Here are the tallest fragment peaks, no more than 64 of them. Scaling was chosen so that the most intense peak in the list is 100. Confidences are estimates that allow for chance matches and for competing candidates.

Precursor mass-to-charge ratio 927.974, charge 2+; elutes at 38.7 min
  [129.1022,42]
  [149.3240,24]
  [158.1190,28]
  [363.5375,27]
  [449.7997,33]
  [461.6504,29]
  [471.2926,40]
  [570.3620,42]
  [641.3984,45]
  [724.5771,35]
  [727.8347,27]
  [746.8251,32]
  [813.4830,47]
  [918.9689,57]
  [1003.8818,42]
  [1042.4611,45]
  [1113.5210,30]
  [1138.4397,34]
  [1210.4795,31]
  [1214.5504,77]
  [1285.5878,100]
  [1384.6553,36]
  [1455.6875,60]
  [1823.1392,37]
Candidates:
  KTAVAVATASSSTASSNSSK | 0.90
Calculated mass: 1853.9330 Da; Bond coverage: 5 of 19; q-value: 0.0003; Neutral mass: 1853.933 Da; Order not fixed by the main ion series: K1-V4, T8-A9, S10-K20
Annotated peaks: y11 (1042.4611) | y13 +TA (1214.5504) | y14 +A (1285.5878) | y15 +V (1384.6553) | y16 +A (1455.6875) | b5 (471.2926) | b6 +V (570.3620) | b7 +A (641.3984) | b9 +TA (813.4830) | y1-H2O (129.1022) | p-H2O++ (918.9689)

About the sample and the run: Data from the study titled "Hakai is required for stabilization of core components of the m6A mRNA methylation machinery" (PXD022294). The sample was obtained from Drosophila melanogaster. For digestion, trypsin was used. The measurements used Q Exactive Plus as the mass spectrometer and HCD for fragmentation.